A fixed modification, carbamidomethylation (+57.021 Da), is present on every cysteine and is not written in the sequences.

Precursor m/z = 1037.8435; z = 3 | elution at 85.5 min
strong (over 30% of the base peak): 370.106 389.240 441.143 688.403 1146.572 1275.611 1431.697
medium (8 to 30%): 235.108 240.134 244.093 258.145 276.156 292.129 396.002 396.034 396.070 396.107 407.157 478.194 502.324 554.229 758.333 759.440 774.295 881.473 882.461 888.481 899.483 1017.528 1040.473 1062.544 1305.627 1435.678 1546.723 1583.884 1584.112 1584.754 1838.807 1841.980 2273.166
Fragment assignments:
mz,ion
235.108,int(AY)
240.134,b2-NH3
244.093,int(QD)
258.145,y2-H2O
276.156,y2
292.129,int(YQ)
389.240,y3
407.157,int(YQD)
478.194,int(AYQD)
502.324,y4
554.229,int(YQDF)
688.403,y5
759.440,y6
881.473,b8-H2O
882.461,b8-NH3
888.481,y7
899.483,b8
1017.528,y8
1062.544,b9
1146.572,y9
1275.611,y10
1305.627,b11
1431.697,y12
1435.678,b12-NH3
1546.723,y13
Peptide: QKLEESLAYQDFIDGVEEEEAWILEK, 99%
Elemental formula: C140H211N31O49
Theoretical neutral mass: 3110.4972 Da
Intensity explained: 70%
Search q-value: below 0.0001
Protein: Spectrin alpha chain (A0A5K4F8H0)
Location: 1811-1836
Protein's organism: Schistosoma mansoni
Precursor neutral mass: 3110.509 Da

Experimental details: Biological source: Schistosoma mansoni. Sample details: material: esophageal fragment; time: adult, 45 days after mouse infection. The sample was digested using trypsin.